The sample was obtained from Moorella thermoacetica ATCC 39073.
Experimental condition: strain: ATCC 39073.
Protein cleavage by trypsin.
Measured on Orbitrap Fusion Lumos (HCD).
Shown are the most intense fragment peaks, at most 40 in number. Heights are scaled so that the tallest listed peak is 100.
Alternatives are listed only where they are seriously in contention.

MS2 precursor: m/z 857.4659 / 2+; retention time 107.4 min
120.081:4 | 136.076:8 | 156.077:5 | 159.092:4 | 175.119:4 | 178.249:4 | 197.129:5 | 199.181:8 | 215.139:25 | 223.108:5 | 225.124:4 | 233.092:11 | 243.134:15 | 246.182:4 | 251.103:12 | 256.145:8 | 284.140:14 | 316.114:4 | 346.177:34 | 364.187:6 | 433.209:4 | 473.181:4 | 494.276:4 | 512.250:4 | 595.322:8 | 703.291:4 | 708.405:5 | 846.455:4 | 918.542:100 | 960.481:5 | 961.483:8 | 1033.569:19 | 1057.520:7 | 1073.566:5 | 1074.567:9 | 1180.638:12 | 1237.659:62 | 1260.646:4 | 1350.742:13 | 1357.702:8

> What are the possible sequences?
  YSLIGFDPLLTFTAR, probability 99%

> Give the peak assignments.
175.119 [y1] | 494.276 [y4] | 595.322 [y5] | 708.405 [y6] | 918.542 [y8] | 1033.569 [y9] | 1180.638 [y10] | 1237.659 [y11] | 1350.742 [y12] | 251.103 [b2] | 364.187 [b3] | 233.092 [b2-18] | 346.177 [b3-18] | 223.108 [a2] | 197.129 [internal-LT-18] | 215.139 [internal-LT] | 433.209 [internal-IGFD] | 120.081 [imm(F)] | 136.076 [imm(Y)]